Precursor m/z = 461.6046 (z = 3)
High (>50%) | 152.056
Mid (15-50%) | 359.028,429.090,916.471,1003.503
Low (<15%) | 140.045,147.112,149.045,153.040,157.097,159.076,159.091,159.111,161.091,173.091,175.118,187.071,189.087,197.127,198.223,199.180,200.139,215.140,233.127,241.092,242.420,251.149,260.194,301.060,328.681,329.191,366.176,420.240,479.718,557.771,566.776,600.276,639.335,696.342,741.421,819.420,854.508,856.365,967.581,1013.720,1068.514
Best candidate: TSNLLISHSGILK
Assignment confidence: 90%
Could also be: none
Mods: none
Molecular formula: C61H107N17O19
Matched intensity: 8%
Protein match: Cyclin-dependent kinase 11.2 (cdk-11.2, Q23357)
Location: 435-447
Measured neutral mass: 1381.792 Da
Annotation:
147.112: y1
741.421: y7
161.091: a2
260.194: y2
967.581: y9
854.508: y8
189.087: b2

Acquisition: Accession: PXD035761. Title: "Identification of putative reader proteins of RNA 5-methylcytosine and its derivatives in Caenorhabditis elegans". Species sampled: Caenorhabditis elegans. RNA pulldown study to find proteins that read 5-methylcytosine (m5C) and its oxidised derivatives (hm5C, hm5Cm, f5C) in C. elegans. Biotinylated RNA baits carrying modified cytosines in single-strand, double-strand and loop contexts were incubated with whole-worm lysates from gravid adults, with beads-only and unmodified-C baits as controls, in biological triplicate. The sample: material: whole worm lysate, RNA bait pulldown; time: gravid adult; medium: NGM plates with E. coli HB101. The peptides come from proteins digested with trypsin. What were the spectra measured on? Q Exactive. Multiply charged fragments may be listed at their singly charged m/z, since the data were charge-deconvoluted.